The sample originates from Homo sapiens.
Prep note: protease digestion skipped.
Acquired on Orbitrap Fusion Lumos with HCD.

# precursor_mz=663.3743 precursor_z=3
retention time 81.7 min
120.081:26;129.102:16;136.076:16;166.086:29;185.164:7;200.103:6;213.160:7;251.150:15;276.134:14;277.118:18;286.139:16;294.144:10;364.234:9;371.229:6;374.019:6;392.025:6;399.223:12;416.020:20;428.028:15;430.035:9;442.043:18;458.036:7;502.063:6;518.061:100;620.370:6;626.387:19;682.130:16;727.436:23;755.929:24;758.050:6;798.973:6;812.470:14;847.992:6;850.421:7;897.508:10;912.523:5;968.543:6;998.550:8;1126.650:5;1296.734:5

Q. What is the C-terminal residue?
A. Phenylalanine, written F.

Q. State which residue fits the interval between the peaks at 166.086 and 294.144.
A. The gap is 128.058, which matches glutamine (Q), residue mass 128.059.

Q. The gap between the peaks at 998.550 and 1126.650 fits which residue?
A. gap=128.100; residue=lysine (K); residue mass=128.095

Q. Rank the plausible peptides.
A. GDLIKVTPSSKIVGDLAQF [very high, 99%]

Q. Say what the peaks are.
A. 120.081: immonium F; 166.086: y1; 276.134: y2-H2O; 277.118: y2-NH3; 286.139: b3; 294.144: y2; 371.229: a4; 399.223: b4; 620.370: b12^2; 626.387: b6; 727.436: b7; 755.929: b15^2; 812.470: b16^2; 847.992: b17^2; 998.550: b10; 1126.650: b11

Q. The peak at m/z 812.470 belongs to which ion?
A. Ion b16^2 is the peak at m/z 812.470: the first 16 residues (GDLIKVTPSSKIVGDL), charge 2+.

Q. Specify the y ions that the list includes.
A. y1 and y2.

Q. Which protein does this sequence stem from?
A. Pyruvate carboxylase, mitochondrial (PC, P11498), residues 902 to 920.

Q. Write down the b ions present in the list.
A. b3, b4, b6, b7, b10, b11, b12, b15, b16 and b17.